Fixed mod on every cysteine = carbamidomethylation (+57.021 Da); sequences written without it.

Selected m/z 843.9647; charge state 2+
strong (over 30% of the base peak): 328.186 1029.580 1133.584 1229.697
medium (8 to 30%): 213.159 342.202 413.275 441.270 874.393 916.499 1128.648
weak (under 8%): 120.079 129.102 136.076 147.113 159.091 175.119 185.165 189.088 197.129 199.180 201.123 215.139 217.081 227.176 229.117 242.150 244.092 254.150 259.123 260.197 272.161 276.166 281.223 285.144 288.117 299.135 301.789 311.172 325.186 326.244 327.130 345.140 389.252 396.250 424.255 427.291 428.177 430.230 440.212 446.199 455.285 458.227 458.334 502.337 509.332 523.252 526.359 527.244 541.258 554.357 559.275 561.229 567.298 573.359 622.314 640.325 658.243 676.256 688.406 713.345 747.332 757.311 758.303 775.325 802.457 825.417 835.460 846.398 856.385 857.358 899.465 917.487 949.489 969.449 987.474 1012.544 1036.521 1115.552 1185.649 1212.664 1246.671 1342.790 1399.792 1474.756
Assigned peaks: 175.119 y1+; 276.166 y2+; 389.252 y3+; 502.337 y4+; 688.406 y5+; 802.457 y6+; 916.499 y7+; 1029.580 y8+; 1128.648 y9+; 1229.697 y10+; 1342.790 y11+; 1399.792 y12+; 217.081 b2+; 288.117 b3+; 345.140 b4+; 458.227 b5+; 559.275 b6+; 899.465 y7-NH3+; 1012.544 y8-NH3+; 1212.664 y10-NH3+; 327.130 b4-H2O+; 440.212 b5-H2O+; 541.258 b6-H2O+; 640.325 b7-H2O+; 189.088 a2+; 430.230 a5+; 242.150 int. AGL; 244.092 int. DAG; 254.150 int. GLT-H2O; 272.161 int. GLT; 427.291 int. LTVL; 159.091 W immonium
First choice: TDAGLTVLNNWLLTR
Match confidence: near certain, 99%
Alternative assignments: none
Chemical formula: C75H123N21O23; Calculated mass: 1685.9101 Da; Mass error: +2.8 ppm; Intensity explained: 38%; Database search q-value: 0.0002; Taxon: Sordaria macrospora

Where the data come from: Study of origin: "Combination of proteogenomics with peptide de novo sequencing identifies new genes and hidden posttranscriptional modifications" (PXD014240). Organism: Sordaria macrospora. Experimental condition: strain: R19027 (wild type); genotype: wild type; genome: PRJNA391581; material: mycelium; time: 7 days; medium: BMM liquid medium; method: trypsin digestion, pH 8. Protease used: trypsin.